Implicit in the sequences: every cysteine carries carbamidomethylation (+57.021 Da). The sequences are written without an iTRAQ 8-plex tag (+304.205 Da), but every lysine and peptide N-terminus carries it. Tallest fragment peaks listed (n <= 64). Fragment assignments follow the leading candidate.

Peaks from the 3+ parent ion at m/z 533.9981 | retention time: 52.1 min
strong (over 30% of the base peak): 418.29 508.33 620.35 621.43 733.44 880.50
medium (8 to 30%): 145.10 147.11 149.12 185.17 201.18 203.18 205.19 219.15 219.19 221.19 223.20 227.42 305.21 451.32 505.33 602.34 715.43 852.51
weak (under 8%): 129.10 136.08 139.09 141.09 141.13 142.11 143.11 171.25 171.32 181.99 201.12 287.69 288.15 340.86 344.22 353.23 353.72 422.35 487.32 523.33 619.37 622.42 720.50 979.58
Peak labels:
451.32: y1
508.33: y2
418.29: b1
505.33: b2
620.35: b3
733.44: b4
880.50: b5
487.32: b2-H2O
602.34: b3-H2O
715.43: b4-H2O
852.51: a5
Peptide call: LSN[+0.9840]IFVIGK
How sure: 99%
Elemental formula: C61[13C]14H126N16[15N]2O19
Theoretical neutral mass: 1598.9857 Da
Cleavages seen: 7 of 8
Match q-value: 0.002

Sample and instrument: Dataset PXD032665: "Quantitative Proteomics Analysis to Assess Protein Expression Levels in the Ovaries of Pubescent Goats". Sample source (organism): Capra hircus. The sample: strain: Anhui white goat; material: ovary; itraq mix: prepubertal and pubertal ovaries. Cleavage enzyme: trypsin. What were the spectra measured on? Q Exactive HF.